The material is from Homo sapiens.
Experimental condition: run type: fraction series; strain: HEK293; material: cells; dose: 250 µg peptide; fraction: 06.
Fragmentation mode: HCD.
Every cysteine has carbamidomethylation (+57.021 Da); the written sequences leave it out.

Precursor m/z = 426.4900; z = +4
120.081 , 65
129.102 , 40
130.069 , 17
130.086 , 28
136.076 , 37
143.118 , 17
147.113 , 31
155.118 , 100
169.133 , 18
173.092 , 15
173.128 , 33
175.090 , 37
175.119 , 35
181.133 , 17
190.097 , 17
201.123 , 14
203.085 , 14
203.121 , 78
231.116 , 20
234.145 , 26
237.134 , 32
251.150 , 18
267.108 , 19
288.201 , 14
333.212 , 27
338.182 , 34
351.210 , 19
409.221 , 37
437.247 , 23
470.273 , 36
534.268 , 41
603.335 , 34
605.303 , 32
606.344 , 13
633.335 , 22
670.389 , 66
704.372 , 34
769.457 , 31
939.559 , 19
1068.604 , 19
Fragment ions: y1 +K = 147.11; y2 +S = 234.15; y3 +V = 333.21; y4 +H = 470.27; y6 +SL = 670.39; y7 +V = 769.46; y9 +AV = 939.56; y10 +E = 1068.60; y11^2+ +H = 603.34; b2 +VM = 231.12; y1-H2O = 129.10; y1-NH3 = 130.09; a2 = 203.12; internal SLH = 338.18; internal PVHEA = 534.27; internal PVHEAV = 633.34
Plausible peptides:
1. VMAPVHEAVVSLHVSK (confidence 90%)
PTMs: none | Elemental formula: C76H127N21O21S | Calculated mass: 1701.9236 Da | Error: +4.3 ppm | Explained intensity: 45% | Backbone bonds with an ion: 10 of 15 | Source protein: THO complex subunit 2 (THOC2, Q8NI27) | Protein's organism: Homo sapiens | Neutral mass: 1701.931 Da | Residues the ladder does not order: V1-M2, A3-V5, A8-V9, S11-L12